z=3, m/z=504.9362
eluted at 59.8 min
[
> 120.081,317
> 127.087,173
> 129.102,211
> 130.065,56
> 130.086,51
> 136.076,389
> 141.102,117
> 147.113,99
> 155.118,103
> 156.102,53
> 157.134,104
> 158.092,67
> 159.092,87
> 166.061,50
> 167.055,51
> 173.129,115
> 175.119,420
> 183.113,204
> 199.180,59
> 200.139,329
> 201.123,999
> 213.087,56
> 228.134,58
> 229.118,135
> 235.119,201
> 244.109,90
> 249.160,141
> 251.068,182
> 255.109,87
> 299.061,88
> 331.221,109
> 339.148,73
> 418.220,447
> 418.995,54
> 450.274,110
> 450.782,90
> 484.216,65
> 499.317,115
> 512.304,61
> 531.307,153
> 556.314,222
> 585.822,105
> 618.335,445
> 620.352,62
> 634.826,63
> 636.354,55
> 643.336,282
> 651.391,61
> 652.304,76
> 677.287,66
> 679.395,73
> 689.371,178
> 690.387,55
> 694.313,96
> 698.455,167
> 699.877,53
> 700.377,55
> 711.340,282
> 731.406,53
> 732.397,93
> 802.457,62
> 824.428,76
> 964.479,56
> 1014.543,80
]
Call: NLDRPDIASIGWR
Match probability: 0.99
Modified residues: none | Elemental formula: C66H105N21O20 | Calculated monoisotopic mass: 1511.7845 Da | Error: +1.5 ppm | Protein match: Uncharacterized protein (PTSG_10041, F2UPC1) | Measured neutral mass: 1511.787 Da | Stretches of unproven order: P5-D6, G11-W12
Labelled peaks:
[
> 120.081,317 (?)
> 127.087,173 (?)
> 129.102,211 (?)
> 130.065,56 (?)
> 130.086,51 (?)
> 136.076,389 (?)
> 141.102,117 (?)
> 147.113,99 (?)
> 155.118,103 (?)
> 156.102,53 (?)
> 157.134,104 (?)
> 158.092,67 (y1-NH3)
> 159.092,87 (immonium W)
> 166.061,50 (?)
> 167.055,51 (?)
> 173.129,115 (?)
> 175.119,420 (y1)
> 183.113,204 (?)
> 199.180,59 (?)
> 200.139,329 (a2)
> 201.123,999 (?)
> 213.087,56 (?)
> 228.134,58 (b2)
> 229.118,135 (?)
> 235.119,201 (?)
> 244.109,90 (?)
> 249.160,141 (?)
> 251.068,182 (?)
> 255.109,87 (?)
> 299.061,88 (?)
> 331.221,109 (?)
> 339.148,73 (?)
> 418.220,447 (y3)
> 418.995,54 (?)
> 450.274,110 (?)
> 450.782,90 (?)
> 484.216,65 (int(DRPD))
> 499.317,115 (?)
> 512.304,61 (?)
> 531.307,153 (y4)
> 556.314,222 (?)
> 585.822,105 (y10++)
> 618.335,445 (y5)
> 620.352,62 (?)
> 634.826,63 (y11-NH3++)
> 636.354,55 (?)
> 643.336,282 (y11++)
> 651.391,61 (?)
> 652.304,76 (?)
> 677.287,66 (?)
> 679.395,73 (?)
> 689.371,178 (y6)
> 690.387,55 (?)
> 694.313,96 (b6-NH3)
> 698.455,167 (?)
> 699.877,53 (y12++)
> 700.377,55 (y12++ isotope)
> 711.340,282 (b6)
> 731.406,53 (?)
> 732.397,93 (?)
> 802.457,62 (y7)
> 824.428,76 (b7)
> 964.479,56 (b9-H2O)
> 1014.543,80 (y9)
]

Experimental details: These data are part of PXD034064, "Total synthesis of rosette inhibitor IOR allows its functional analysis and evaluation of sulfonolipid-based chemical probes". Protease for the digest: trypsin.